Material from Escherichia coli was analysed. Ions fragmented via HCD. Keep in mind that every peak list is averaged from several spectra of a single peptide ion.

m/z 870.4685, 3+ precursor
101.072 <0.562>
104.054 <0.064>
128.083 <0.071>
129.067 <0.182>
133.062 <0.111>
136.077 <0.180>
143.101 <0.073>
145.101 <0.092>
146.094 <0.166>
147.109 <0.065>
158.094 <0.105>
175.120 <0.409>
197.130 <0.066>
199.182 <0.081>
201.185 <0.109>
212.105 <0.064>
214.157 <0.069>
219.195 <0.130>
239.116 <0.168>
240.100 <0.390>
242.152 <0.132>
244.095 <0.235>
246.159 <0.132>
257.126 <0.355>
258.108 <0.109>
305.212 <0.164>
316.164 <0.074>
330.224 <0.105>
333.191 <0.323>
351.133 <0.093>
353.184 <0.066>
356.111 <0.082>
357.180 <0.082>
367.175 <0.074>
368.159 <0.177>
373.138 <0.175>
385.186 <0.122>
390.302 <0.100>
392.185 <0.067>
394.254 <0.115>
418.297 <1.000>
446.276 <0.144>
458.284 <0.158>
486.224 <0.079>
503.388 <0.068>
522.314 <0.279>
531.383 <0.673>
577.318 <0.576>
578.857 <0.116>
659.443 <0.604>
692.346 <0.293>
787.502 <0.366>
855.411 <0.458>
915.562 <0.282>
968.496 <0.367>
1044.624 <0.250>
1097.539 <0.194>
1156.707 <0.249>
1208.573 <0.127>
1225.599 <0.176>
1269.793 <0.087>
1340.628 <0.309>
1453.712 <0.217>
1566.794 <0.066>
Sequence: (itraq8)-LLQQQQIIDQELYDMLSAR
Reliability: near certain
PTMs: an iTRAQ 8-plex tag on the N-terminus
Matched intensity: 78%
Cleavages seen: 18 of 18
Ions assigned: 418.297 = b1; 531.383 = b2; 659.443 = b3; 577.318 = y5; 101.072 = imm. Q; 855.411 = y7; 175.120 = y1; 240.100 = int QE-H2O; 968.496 = y8; 787.502 = b4; 257.126 = int QQ; 333.191 = y3; 1340.628 = y11; 692.346 = y6; 915.562 = b5; 1156.707 = b7; 244.095 = int DQ; 1453.712 = y12; 1097.539 = y9; 136.077 = imm. Y; 1225.599 = y10; 373.138 = int DQE; 305.212 = tag ion; 446.276 = y4; 242.152 = int LQ; 246.159 = y2; 1208.573 = y10-NH3; 385.186 = int QQQ; 258.108 = int QE; 158.094 = y1-NH3; 390.302 = a1; 1269.793 = b8; 357.180 = int IDQ; 486.224 = int IDQE; 316.164 = y3-NH3; 214.157 = int LQ-CO; 503.388 = a2; 392.185 = int LYD; 1566.794 = y13; 104.054 = imm. M